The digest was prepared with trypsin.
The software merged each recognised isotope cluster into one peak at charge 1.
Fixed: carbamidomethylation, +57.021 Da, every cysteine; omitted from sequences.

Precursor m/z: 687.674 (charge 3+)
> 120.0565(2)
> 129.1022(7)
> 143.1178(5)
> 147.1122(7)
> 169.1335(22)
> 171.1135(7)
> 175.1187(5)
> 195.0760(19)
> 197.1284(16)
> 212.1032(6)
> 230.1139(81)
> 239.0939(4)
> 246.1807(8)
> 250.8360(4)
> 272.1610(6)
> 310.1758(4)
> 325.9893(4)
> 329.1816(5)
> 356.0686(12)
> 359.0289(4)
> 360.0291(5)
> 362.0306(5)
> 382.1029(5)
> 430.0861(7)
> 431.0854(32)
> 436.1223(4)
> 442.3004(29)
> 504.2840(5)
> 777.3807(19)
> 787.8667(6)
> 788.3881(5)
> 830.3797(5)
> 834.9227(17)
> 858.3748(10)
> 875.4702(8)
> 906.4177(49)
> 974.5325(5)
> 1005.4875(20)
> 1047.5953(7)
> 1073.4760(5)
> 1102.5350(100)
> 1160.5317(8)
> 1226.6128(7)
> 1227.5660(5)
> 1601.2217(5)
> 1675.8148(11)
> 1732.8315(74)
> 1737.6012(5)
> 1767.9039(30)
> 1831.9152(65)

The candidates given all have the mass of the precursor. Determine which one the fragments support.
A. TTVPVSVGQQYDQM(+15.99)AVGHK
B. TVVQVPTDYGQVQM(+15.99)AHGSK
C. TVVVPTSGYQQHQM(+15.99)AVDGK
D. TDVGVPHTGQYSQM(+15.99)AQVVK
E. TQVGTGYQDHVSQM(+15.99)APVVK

The answer is E. Count the b and y ions that match: 1 for A, 1 for B, 1 for C, 2 for D and 11 for E.

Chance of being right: 0.99
Fragment matches:
* 147.1122 = y1
* 246.1807 = y2
* 442.3004 = y4
* 875.4702 = y8
* 974.5325 = y9
* 1226.6128 = y11
* 1675.8148 = y15
* 1732.8315 = y16
* 1831.9152 = y17
* 230.1139 = b2
* 329.1816 = b3
* 129.1022 = y1-H2O
* 1047.5953 = y10-CH4SO
* 1767.9039 = y17-CH4SO
* 212.1032 = b2-H2O